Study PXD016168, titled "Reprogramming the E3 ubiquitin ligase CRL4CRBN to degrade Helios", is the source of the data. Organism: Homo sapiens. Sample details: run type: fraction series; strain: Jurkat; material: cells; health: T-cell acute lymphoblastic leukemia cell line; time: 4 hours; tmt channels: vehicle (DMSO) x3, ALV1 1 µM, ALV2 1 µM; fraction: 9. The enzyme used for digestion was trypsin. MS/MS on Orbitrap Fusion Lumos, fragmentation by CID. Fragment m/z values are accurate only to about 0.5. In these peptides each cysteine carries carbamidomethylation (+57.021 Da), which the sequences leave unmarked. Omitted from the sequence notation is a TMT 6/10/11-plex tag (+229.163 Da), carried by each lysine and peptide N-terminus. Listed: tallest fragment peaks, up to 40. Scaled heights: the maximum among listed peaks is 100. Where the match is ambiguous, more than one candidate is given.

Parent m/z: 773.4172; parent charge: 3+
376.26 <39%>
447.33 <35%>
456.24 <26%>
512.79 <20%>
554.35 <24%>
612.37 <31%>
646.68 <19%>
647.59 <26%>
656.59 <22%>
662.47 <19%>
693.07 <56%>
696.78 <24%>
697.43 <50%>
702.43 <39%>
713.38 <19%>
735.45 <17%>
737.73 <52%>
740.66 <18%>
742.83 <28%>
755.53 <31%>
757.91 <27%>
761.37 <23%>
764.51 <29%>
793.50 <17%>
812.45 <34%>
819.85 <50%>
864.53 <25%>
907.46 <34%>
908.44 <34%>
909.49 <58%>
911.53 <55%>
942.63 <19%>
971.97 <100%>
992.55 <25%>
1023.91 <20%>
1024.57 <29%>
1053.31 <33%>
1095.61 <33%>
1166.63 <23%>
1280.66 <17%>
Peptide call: QPEEVVLQASVSSYHLFR (near certain, 99%)
Molecular formula: C102[13C]4H165N26[15N]O31
Error: +1.2 ppm
Matched intensity: 30%
Backbone bonds with an ion: 9 of 17
Source protein: Adenine DNA glycosylase (MUTYH, Q9UIF7)
Species: Homo sapiens
Measured neutral mass: 2317.230 Da
Order not fixed by the main ion series: Q1-E4, S10-V11, Y14-H15, L16-R18
Peak identities: y5 = 735.45, y7 = 909.49, y9 = 1095.61, y10 = 1166.63, b4 = 713.38, b5 = 812.45, b6 = 911.53, b6^2 = 456.24, b7 = 1024.57, b7^2 = 512.79, b9^2 = 612.37, b15^2 = 942.63, y4-H2O = 554.35